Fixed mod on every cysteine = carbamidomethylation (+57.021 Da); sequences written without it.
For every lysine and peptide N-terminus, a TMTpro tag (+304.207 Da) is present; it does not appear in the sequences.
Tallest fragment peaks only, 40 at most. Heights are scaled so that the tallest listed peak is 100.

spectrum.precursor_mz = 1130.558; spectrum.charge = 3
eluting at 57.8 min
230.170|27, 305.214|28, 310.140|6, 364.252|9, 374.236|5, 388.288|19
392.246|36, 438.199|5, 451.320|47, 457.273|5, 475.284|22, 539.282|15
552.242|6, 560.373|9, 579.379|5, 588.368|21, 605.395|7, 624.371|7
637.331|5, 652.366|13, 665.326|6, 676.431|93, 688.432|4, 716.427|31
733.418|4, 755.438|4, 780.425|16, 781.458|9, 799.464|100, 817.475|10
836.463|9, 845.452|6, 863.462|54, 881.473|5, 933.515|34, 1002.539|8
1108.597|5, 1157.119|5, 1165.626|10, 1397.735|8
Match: SM(ox)LQT(ph)PPDQNLSGSKS(ph)PCPQK via the M+1 peak
How sure: 0.60
Other contenders: SM(ox)LQTPPDQNLS(ph)GSKS(ph)PCPQK via the M+1 peak (0.15); SM(ox)LQTPPDQNLSGS(ph)KS(ph)PCPQK via the M+1 peak (0.10)
Protein: Serine/arginine repetitive matrix protein 2 (Srrm2, Q8BTI8)
Protein positions: 969-989
Observed mass: 3388.652 Da (M+1 peak)
What each peak is, assuming the first:
451.320: y1
579.379: y2
676.431: y3
836.463: y4
933.515: y5
392.246: b1
539.282: b2
652.366: b3
780.425: b4
1002.539: y6-H3PO4
1165.626: y16-H3PO4²⁺
475.284: b2-CH4SO
588.368: b3-CH4SO
716.427: b4-CH4SO
863.462: b5-H3PO4
364.252: a1
624.371: a3
310.140: int(PPD)
438.199: int(PPDQ)
552.242: int(PPDQN)
665.326: int(PPDQNL)
305.214: cleaved tag

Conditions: The sample originates from Mus musculus. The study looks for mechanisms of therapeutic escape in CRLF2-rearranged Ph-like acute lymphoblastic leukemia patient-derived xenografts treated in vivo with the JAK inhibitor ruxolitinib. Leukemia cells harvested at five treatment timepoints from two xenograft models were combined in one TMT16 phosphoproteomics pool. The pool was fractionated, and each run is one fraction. Digestion protease: trypsin. Fragmentation was carried out by HCD, with Q Exactive HF as the instrument.